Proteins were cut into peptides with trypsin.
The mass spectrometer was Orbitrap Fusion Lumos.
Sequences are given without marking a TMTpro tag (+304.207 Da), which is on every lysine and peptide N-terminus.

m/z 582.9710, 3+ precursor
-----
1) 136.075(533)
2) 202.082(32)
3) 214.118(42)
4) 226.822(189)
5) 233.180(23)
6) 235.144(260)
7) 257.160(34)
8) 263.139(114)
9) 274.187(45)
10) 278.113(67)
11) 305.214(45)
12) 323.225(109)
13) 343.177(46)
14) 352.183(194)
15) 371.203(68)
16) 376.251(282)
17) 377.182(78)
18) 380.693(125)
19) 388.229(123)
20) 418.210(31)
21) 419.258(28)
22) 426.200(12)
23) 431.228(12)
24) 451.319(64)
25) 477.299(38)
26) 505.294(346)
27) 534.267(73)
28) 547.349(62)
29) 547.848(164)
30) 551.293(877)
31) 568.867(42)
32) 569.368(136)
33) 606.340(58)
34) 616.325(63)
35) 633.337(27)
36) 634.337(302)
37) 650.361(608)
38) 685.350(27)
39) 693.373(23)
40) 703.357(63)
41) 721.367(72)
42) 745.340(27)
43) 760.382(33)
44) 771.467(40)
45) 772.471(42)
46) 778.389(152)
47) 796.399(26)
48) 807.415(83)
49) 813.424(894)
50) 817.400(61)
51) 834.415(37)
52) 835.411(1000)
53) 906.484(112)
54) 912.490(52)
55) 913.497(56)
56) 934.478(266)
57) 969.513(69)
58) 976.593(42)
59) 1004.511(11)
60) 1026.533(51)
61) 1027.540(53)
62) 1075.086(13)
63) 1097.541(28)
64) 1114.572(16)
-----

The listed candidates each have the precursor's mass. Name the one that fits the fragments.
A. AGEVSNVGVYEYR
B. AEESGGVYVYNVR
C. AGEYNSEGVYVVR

B fits best. Matching b and y ions: 1 for A, 16 for B and 2 for C.

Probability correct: 0.99
Ion assignments:
136.075,Y immonium
202.082,internal-SGG
214.118,internal-NV
235.144,internal-VY-CO
257.160,y2-NH3
263.139,internal-VY
274.187,y2
278.113,internal-YN
305.214,whole tag
371.203,y3-NH3
376.251,b1
377.182,internal-VYN
388.229,y3
426.200,internal-YVY
477.299,a2
505.294,b2
534.267,y4-NH3
551.293,y4
606.340,a3
616.325,b3-H2O
633.337,y5-NH3
634.337,b3
650.361,y5
693.373,a4
703.357,b4-H2O
721.367,b4
760.382,b5-H2O
778.389,b5
796.399,y6-NH3
807.415,a6
813.424,y6
817.400,b6-H2O
835.411,b6
906.484,a7
912.490,y7
913.497,y7 isotope
934.478,b7
969.513,y8
1026.533,y9
1027.540,y9 isotope
1097.541,b8